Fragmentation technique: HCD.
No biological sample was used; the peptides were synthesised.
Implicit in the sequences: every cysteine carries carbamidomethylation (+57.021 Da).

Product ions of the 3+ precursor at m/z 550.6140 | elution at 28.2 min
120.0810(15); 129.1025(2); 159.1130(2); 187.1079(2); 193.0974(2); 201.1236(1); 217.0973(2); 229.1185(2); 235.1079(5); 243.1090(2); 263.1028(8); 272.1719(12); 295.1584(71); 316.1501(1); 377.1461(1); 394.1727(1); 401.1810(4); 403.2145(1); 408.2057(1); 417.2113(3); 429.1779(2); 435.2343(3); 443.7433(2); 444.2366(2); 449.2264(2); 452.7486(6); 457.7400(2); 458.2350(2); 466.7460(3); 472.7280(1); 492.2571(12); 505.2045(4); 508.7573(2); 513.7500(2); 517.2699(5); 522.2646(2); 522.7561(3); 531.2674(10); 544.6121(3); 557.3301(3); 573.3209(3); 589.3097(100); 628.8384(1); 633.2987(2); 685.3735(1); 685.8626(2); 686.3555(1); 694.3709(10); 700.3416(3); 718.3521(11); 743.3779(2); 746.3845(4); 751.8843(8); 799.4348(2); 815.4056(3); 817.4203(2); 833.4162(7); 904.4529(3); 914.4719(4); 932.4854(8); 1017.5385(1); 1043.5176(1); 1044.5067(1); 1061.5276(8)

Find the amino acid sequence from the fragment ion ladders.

Precursor m/z = 550.6140, charge = 3+, neutral mass = 1648.820 Da.

y ions in order from the C-terminus, measured from water plus a proton (19.018):
y2 272.1719: +253.1541 = possibly P + R
y3 435.2343: +163.0624 = Y
y4 492.2571: +57.0228 = G
y5 589.3097: +97.0526 = P
y6 718.3521: +129.0424 = E
y7 817.4203: +99.0682 = V
y8 904.4529: +87.0326 = S
y9 1017.5385: +113.0856 = L/I
Difference between MH+ and the last y ion: 632.29 = residues left unassigned

With a proton (1.007) as the starting point, the b ladder from the N-terminus reads:
b2 263.1028: +262.0955 = possibly D + F, or M + M
b3 377.1461: +114.0433 = N
b4 505.2045: +128.0584 = Q
b5 633.2987: +128.0942 = K
b6 746.3845: +113.0858 = L/I
b7 833.4162: +87.0317 = S
b8 932.4854: +99.0692 = V
b9 1061.5276: +129.0422 = E

These singly charged ions give only part of the sequence: {262.0955}NQKLSVEPGY{253.1541}. L is written for L/I.

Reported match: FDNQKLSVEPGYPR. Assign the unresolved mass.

FD accounts for the 262.0955 gap (calc. 262.095).
PR accounts for the 253.1541 gap (calc. 253.154).
Whole peptide: calculated 1648.821 Da, measured 1648.820.

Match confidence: confident, 99%
Matched peaks:
mz,ion
120.08,immonium F
159.11,internal SV-CO
187.11,internal SV
201.12,internal LS
229.12,internal VE
235.11,a2
243.11,internal NQ
263.10,b2
272.17,y2
295.16,y5++
316.15,internal SVE
377.15,b3
408.21,b7-H2O++
417.21,b7++
435.23,y3
457.74,b8-H2O++
458.24,b8-NH3++
466.75,b8++
492.26,y4
505.20,b4
522.26,b9-H2O++
522.76,b9-NH3++
531.27,b9++
544.61,precursor-H2O+++
573.32,y10++
589.31,y5
628.84,y11-NH3++
633.30,b5
685.86,y12-NH3++
694.37,y12++
700.34,y6-H2O
718.35,y6
743.38,y13-NH3++
746.38,b6
751.88,y13++
815.41,b7-H2O
817.42,y7
833.42,b7
904.45,y8
914.47,b8-H2O
932.49,b8
1017.54,y9
1043.52,b9-H2O
1044.51,b9-NH3
1061.53,b9